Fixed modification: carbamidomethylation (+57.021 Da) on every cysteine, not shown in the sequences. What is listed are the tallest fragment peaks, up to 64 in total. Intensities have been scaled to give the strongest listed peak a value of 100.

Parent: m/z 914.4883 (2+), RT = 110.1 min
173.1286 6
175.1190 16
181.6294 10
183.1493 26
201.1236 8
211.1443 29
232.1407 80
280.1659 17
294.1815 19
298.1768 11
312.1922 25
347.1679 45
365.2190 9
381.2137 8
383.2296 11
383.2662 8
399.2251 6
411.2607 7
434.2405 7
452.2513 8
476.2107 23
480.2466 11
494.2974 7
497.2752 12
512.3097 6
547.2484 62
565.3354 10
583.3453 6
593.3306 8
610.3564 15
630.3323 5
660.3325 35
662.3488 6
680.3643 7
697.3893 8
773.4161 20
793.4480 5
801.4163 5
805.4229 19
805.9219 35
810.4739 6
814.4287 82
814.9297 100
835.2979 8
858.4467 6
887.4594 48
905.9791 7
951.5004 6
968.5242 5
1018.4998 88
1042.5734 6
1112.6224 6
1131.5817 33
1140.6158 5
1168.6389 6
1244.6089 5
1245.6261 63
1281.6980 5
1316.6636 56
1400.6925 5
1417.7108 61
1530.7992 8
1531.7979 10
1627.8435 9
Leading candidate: LSPLTANLMNLLAEN[Deamidated]GR 0.99
Mods: deamidation on N15
Formula: C78H134N22O26S
Theoretical neutral mass: 1826.9560 Da
Precursor mass error: +3.3 ppm
Matched intensity: 90%
Observed mass: 1826.962 Da
Order taken from the database: L1-S2
Labelled peaks:
- y1, 175.1190
- y2, 232.1407
- y3, 347.1679
- y4, 476.2107
- y5, 547.2484
- y6, 660.3325
- y7, 773.4161
- y8, 887.4594
- y9, 1018.4998
- y10, 1131.5817
- y11, 1245.6261
- y12, 1316.6636
- y13, 1417.7108
- y14, 1530.7992
- y15, 1627.8435
- y15(2+), 814.4287
- b2, 201.1236
- b3, 298.1768
- b4, 411.2607
- b5, 512.3097
- b6, 583.3453
- b7, 697.3893
- b8, 810.4739
- b11, 1168.6389
- y13-NH3, 1400.6925
- y15-H2O(2+), 805.4229
- y15-NH3(2+), 805.9219
- b3-H2O, 280.1659
- b5-H2O, 494.2974
- b6-H2O, 565.3354
- b7-NH3, 680.3643
- b8-NH3, 793.4480
- a2, 173.1286
- a4, 383.2662
- prec-NH3(2+), 905.9791
- PL-CO internal, 183.1493
- PL internal, 211.1443
- PLT-H2O internal, 294.1815
- PLT internal, 312.1922
- PLTA internal, 383.2296
- SPLT internal, 399.2251
- PLTAN internal, 497.2752
- PLTANL internal, 610.3564
- y15(2+) M+1, 814.9297
- y14 M+1, 1531.7979

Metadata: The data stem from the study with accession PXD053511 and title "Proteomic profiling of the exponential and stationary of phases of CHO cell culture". The sample analysed here came from Cricetulus griseus. Proteolysis: trypsin. For these measurements the instrument was Orbitrap Eclipse and fragmentation was done by HCD.